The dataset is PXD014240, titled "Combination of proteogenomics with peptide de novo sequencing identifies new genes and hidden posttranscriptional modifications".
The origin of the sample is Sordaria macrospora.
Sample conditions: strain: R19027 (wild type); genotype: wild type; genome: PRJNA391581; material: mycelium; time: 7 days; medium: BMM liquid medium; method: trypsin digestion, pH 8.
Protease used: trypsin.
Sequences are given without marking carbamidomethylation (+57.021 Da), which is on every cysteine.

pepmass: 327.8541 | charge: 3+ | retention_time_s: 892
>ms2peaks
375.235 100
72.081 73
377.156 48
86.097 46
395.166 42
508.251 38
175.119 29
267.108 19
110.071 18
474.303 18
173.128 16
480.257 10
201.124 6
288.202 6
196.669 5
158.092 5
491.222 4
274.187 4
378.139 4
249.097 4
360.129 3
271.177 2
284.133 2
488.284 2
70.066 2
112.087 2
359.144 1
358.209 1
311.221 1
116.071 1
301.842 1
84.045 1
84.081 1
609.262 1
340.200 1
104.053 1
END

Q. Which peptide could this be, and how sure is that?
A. HEQLVSIR 99%

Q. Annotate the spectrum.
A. [(175.119, "y1"), (288.202, "y2"), (375.235, "y3"), (474.303, "y4"), (267.108, "b2"), (395.166, "b3"), (508.251, "b4"), (158.092, "y1-NH3"), (271.177, "y2-NH3"), (358.209, "y3-NH3"), (249.097, "b2-H2O"), (377.156, "b3-H2O"), (378.139, "b3-NH3"), (491.222, "b4-NH3"), (480.257, "a4"), (173.128, "int(SI-CO)"), (201.124, "int(SI)"), (72.081, "imm V"), (84.045, "imm E-H2O"), (86.097, "imm L/I"), (110.071, "imm H"), (112.087, "imm R-NH3")]

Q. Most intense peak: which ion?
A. m/z 375.235 is y3: the last 3 residues (SIR), charge 1+.

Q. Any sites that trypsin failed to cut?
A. No.